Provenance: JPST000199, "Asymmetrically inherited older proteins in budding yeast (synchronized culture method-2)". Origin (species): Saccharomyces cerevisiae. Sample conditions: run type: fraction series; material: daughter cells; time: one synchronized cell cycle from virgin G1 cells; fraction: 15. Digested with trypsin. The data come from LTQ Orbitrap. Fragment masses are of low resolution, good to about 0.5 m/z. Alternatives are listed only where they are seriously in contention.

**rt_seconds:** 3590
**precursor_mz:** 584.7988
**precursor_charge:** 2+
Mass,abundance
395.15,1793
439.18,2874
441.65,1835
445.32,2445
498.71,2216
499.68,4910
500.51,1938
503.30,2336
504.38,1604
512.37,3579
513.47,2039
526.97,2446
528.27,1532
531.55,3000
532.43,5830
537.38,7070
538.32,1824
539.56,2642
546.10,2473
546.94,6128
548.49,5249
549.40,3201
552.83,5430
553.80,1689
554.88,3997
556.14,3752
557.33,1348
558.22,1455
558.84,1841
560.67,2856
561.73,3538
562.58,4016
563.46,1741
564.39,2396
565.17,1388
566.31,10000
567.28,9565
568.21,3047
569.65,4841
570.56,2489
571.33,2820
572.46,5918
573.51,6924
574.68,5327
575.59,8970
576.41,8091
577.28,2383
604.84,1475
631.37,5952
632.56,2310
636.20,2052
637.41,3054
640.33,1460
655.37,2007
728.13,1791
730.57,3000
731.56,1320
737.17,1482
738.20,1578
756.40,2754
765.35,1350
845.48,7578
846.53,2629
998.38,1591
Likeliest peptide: YC(cam)DVVHLTR(+6) [secure]
Mods: carbamidomethylation on C2 and a heavy SILAC label on R9
Calculated monoisotopic mass: 1167.5802 Da
Matched intensity: 23%
From protein: Transcription factor PDR1 (PDR1, P12383)
Protein's organism: Saccharomyces cerevisiae
Labelled peaks: y3 (395.15), y4 (532.43), y5 (631.37), y6 (730.57), y7 (845.48), y8^2 (503.30), b3 (439.18), b5 (637.41), b6-18 (756.40), prec-18^2 (575.59), y5+i (632.56), y6+i (731.56), y7+i (846.53)